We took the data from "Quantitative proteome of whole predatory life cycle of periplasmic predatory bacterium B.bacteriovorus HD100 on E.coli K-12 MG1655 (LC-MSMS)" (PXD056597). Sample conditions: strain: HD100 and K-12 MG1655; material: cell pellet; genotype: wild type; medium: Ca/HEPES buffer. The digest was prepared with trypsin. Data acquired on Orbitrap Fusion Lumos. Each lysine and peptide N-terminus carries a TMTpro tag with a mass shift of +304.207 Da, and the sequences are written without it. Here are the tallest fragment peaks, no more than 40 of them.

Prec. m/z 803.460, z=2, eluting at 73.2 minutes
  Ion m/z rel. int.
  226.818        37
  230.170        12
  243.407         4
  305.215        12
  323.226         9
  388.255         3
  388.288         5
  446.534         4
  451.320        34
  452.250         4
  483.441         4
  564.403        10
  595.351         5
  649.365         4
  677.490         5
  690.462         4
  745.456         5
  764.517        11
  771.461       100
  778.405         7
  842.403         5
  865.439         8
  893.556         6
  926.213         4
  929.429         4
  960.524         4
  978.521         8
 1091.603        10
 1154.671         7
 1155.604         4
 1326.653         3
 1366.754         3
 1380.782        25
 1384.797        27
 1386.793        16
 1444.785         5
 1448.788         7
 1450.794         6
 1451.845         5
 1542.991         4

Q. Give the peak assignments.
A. {"451.32": "y1 +K", "564.40": "y2 +L", "677.49": "y3 +I", "764.52": "y4 +S", "893.56": "y5 +E", "1154.67": "y8 +GGF", "452.25": "b1 +M(+15.99)", "842.40": "b5", "929.43": "b6 +S", "1155.60": "b8 +IL", "649.37": "b4-CH4SO", "778.41": "b5-CH4SO", "865.44": "b6-CH4SO", "978.52": "b7-CH4SO", "1091.60": "b8-CH4SO", "771.46": "parent-CH4SO²⁺", "305.22": "intact tag"}

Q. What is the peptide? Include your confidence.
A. M(+15.99)GGFESILK
Reliability: near certain, 99%
Also possible: -